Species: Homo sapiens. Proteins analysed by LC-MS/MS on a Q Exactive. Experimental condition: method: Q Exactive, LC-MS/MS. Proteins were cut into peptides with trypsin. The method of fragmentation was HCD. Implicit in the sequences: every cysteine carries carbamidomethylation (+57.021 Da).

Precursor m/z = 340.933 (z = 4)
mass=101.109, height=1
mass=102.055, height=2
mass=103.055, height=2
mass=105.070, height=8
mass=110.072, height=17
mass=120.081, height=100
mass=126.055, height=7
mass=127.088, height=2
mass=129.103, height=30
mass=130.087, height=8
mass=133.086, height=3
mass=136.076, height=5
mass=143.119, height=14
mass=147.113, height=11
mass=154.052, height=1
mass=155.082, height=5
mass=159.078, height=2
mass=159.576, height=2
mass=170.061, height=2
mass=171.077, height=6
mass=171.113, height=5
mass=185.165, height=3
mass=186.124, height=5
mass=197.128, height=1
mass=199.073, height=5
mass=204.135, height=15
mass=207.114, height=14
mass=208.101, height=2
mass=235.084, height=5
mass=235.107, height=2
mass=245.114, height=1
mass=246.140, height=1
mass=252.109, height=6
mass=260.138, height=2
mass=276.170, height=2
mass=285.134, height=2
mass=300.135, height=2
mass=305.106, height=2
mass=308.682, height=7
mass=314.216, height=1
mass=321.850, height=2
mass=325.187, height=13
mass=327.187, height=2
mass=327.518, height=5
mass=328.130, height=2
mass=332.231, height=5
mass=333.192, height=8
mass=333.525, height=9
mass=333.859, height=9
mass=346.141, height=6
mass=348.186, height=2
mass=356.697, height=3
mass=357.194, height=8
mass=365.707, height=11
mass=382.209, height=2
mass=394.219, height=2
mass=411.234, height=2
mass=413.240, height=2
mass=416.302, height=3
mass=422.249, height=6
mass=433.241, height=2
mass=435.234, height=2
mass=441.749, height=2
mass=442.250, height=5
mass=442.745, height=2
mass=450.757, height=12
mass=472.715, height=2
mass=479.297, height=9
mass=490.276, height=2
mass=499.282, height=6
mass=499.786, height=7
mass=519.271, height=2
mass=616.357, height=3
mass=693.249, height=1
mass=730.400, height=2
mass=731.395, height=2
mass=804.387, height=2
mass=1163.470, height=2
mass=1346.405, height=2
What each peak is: 101.109: K immonium, 102.055: a1, 110.072: H immonium, 120.081: F immonium, 127.088: internal-PG-CO, 129.103: y1-H2O, 130.087: y1-NH3, 143.119: internal-GL-CO, 147.113: y1, 155.082: internal-PG, 171.113: internal-GL, 186.124: y2-H2O, 199.073: b2-H2O, 204.135: y2, 207.114: internal-SF-CO, 235.107: internal-SF, 252.109: internal-NH, 276.170: internal-FK, 285.134: internal-HF, 308.682: y5++, 314.216: y3-H2O, 332.231: y3, 333.192: y9+++, 333.525: y9+++ isotope, 333.859: y9+++ 2nd isotope, 346.141: b3-H2O, 357.194: y6-NH3++, 365.707: y6++, 382.209: internal-PGLN, 422.249: y7++, 450.757: y8++, 479.297: y4, 499.282: y9++, 499.786: y9++ isotope, 519.271: internal-PGLNH, 616.357: y5, 730.400: y6
Top candidate: ESFPGLNHFKGK
Reliability: 0.99
PTMs: none
Elemental formula: C63H93N17O17
Monoisotopic mass: 1359.6935 Da
Matched intensity: 75%
Taxon: Homo sapiens
Precursor neutral mass: 1359.703 Da